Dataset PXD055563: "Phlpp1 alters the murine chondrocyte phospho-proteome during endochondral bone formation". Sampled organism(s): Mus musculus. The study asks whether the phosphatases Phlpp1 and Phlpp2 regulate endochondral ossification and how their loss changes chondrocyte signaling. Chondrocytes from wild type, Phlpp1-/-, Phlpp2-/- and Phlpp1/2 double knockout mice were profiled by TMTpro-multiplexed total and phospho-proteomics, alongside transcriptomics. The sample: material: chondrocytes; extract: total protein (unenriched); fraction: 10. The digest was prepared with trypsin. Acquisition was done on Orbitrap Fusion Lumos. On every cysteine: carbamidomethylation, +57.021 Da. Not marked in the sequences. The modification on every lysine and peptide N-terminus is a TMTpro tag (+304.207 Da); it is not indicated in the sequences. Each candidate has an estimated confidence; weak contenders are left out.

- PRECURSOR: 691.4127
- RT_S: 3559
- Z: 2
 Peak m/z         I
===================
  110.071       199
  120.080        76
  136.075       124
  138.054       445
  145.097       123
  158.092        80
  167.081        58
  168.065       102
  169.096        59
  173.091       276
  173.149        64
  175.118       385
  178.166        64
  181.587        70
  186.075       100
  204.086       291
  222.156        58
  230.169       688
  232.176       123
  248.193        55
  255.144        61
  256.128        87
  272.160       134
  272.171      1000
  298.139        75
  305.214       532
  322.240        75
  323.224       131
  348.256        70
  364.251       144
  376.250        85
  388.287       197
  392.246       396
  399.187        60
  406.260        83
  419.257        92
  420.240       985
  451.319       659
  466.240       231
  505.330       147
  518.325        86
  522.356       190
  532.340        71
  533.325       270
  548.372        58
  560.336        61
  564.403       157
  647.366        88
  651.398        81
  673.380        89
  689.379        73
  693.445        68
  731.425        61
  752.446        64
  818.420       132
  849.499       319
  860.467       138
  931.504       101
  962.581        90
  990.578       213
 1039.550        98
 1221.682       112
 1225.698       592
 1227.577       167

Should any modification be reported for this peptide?
No reportable modification.

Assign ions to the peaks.
y1 = 451.319, y2 = 522.356, y3 = 651.398, y4 = 752.446, y5 = 849.499, y6 = 962.581, b1 = 420.240, b2 = 533.325, b4 = 731.425, b5 = 860.467, b6 = 931.504, a1 = 392.246, a2 = 505.330, internal PTEA = 399.187, whole tag = 305.214

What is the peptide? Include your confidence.
  DLPTEAK	99%

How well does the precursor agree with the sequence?
The calculated m/z equals 691.4128; accordingly, the error equals -0.1 ppm.